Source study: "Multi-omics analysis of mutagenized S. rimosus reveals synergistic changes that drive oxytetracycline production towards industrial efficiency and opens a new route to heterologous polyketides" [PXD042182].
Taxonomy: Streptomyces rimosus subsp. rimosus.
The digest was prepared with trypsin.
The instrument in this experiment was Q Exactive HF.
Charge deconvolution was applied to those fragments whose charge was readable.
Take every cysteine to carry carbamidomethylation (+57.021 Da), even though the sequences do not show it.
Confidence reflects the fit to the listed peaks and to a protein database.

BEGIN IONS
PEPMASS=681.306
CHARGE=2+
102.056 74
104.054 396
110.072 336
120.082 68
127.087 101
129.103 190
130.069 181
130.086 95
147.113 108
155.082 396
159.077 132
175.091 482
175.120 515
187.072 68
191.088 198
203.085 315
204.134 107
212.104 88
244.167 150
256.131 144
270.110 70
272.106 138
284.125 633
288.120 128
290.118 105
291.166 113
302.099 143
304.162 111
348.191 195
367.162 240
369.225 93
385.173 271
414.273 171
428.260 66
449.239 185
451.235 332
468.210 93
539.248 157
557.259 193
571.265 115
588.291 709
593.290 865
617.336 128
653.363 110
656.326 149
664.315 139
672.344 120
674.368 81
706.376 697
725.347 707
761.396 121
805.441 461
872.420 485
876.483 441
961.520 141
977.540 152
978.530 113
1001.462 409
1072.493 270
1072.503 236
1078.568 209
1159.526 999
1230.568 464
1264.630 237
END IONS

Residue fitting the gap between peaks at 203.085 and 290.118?
Gap of 87.033 observed, consistent with residue mass 87.032 for serine (S).

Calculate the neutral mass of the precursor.
Mass (neutral) 1360.597 Da, computed as (m/z − 1.00728) × 2.

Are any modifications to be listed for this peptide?
Nope.

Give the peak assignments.
175.120 = y1 +R; 304.162 = y2 +E; 451.235 = y3 +F; 588.291 = y4 +H; 725.347 = y5 +H; 872.420 = y6 +F; 1001.462 = y7 +E; 1072.493 = y8 +A; 1159.526 = y9 +S; 1230.568 = y10 +A; 203.085 = b2 +MA; 290.118 = b3 +S; 571.265 = y4-NH3; 272.106 = b3-H2O; 175.091 = a2; 159.077 = internal AS; 270.110 = internal SAE-H2O; 288.120 = internal SAE; 102.056 = E immonium; 104.054 = M immonium; 110.072 = H immonium; 120.082 = F immonium

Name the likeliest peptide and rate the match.
#1 MASAEFHHFER (confidence 0.99)

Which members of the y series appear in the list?
y1, y2, y3, y4, y5, y6, y7, y8, y9 and y10.

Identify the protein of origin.
Ferritin-like domain-containing protein (SRIMR7_13695, A0ABY3Z0C8), residues 75 to 85.